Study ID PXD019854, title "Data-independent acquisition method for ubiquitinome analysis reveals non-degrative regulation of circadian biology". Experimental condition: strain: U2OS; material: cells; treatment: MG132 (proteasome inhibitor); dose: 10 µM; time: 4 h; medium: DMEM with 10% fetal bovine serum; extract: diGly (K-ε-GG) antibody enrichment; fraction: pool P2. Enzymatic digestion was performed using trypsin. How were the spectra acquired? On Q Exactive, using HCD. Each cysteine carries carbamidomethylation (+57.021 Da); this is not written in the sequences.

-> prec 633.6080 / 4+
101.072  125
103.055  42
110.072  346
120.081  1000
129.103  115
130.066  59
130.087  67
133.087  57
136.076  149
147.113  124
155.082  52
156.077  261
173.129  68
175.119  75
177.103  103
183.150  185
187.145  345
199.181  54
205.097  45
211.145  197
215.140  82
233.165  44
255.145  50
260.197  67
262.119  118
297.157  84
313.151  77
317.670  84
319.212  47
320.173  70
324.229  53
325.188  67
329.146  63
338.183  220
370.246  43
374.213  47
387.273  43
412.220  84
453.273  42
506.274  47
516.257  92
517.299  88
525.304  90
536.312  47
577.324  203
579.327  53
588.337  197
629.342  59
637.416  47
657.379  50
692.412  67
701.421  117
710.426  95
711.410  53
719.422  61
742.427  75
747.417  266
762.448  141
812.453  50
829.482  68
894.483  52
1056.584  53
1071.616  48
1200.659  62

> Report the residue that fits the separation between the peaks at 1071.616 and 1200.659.
Spacing 129.043 -> glutamate (E), residue mass 129.043.

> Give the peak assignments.
| m/z | ion |
|---|---|
| 101.07 | imm Q |
| 110.07 | imm H |
| 120.08 | imm F |
| 129.10 | y1-H2O |
| 130.09 | y1-NH3 |
| 147.11 | y1 |
| 173.13 | a2 |
| 183.15 | internal PL-CO |
| 211.15 | internal PL |
| 260.20 | y2 |
| 262.12 | internal FN |
| 297.16 | internal PAQ |
| 317.67 | b6^2 |
| 320.17 | b3-H2O |
| 324.23 | internal PLL |
| 325.19 | internal NPL |
| 329.15 | internal AEQ |
| 338.18 | b3 |
| 370.25 | y3-H2O |
| 374.21 | b7^2 |
| 453.27 | internal PLLE |
| 506.27 | b5 |
| 517.30 | y4 |
| 536.31 | y8^2 |
| 588.34 | y5 |
| 657.38 | y10^2 |
| 701.42 | y6 |
| 719.42 | a7 |
| 747.42 | b7 |
| 762.45 | y12^2 |
| 812.45 | y7-NH3 |
| 829.48 | y7 |
| 894.48 | b8 |
| 1071.62 | y8 |
| 1200.66 | y9 |

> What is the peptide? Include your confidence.
SLHPAQIFNPLLEK[GG]QLAEQIK (confidence 99%)

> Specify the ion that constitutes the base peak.
The annotation at m/z 120.081 is imm F, which stands for the immonium ion of phenylalanine.

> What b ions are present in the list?
b3, b5, b6, b7 and b8.

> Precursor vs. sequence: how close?
Theoretical m/z = 633.6050, thus error = +4.8 ppm.

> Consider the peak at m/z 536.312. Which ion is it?
Ion y8^2 is the peak at m/z 536.312: the last 8 residues (KQLAEQIK), charge 2+.